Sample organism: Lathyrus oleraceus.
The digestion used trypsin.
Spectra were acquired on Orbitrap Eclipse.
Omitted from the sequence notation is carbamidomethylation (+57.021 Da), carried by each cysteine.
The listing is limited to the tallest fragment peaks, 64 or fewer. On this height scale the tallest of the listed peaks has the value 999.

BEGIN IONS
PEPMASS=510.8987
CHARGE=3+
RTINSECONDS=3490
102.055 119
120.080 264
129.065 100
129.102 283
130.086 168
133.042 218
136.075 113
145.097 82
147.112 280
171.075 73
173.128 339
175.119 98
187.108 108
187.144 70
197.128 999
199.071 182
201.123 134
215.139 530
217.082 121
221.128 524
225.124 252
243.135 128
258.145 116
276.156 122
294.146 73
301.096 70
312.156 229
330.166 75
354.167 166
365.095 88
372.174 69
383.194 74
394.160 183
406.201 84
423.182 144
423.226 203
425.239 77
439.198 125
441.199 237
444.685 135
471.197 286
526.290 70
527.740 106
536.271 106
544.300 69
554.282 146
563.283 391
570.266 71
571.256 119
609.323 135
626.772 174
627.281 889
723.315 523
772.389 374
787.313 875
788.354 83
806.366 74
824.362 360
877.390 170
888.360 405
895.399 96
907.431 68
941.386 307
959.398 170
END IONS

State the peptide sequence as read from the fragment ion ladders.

The precursor has m/z 510.8987 and charge 3+, which gives a neutral mass of 1529.674 Da.

y ladder as read from the C-terminus, with water plus a proton (19.018) as the base:
y1 147.112: +128.094 = K
y2 276.156: +129.044 = E
y3 423.226: +147.070 = F
y4 570.266: +147.040 = M(+15.99)
y5 627.281: +57.015 = G
y6 787.313: +160.032 = C(+57.02)
y7 888.360: +101.047 = T
y8 959.398: +71.038 = A
Going from the last y ion to the whole peptide (MH+): 571.28 = a stretch of undetermined residues

b ions read from the N-terminal end; the starting point is a proton (1.007):
b2 243.135: +242.128 = tentatively E + L/I, or K + N, order unknown
b3 372.174: +129.039 = E

Given the precursor mass, the b ion at 372.174 and the y ion at 959.398 break bonds that are 200.12 apart: tentatively L/I + S, or T + V, order unknown

The steps fix {242.128}E{200.12}ATCGM(ox)FEK, where a mass stands for residues that they leave open.

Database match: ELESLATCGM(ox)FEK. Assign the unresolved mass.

242.128 Da is EL, whose residues add up to 242.127.
200.12 Da is SL, whose residues add up to 200.116.
Whole peptide: calculated 1529.674 Da, measured 1529.674.

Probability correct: 0.99
Peak annotations: 627.28 is y5; 787.31 is y6; 215.14 is a2; 723.32 is y6-CH4SO; 888.36 is y7; 563.28 is y5-CH4SO; 824.36 is y7-CH4SO; 173.13 is int. SL-CO; 941.39 is y8-H2O; 471.20 is y8-H2O++; 129.10 is y1-H2O; 147.11 is y1; 120.08 is imm(F); 225.12 is b2-H2O; 441.20 is b4-H2O; 312.16 is int. LES-H2O; 133.04 is imm(C(cam)); 423.23 is y3; 394.16 is y6++; 199.07 is int. ES-H2O; 959.40 is y8; 130.09 is y1-NH3; 354.17 is b3-H2O; 554.28 is b5-H2O; 444.69 is y7++; 201.12 is int. SL; 243.14 is b2; 276.16 is y2; 217.08 is int. ES; 571.26 is y10-H2O++; 102.06 is a1; 258.15 is y2-H2O; 527.74 is y9-H2O++; 895.40 is y8-CH4SO; 365.10 is int. CGM(ox); 406.20 is y3-NH3; 330.17 is int. LES; 570.27 is y4; 372.17 is b3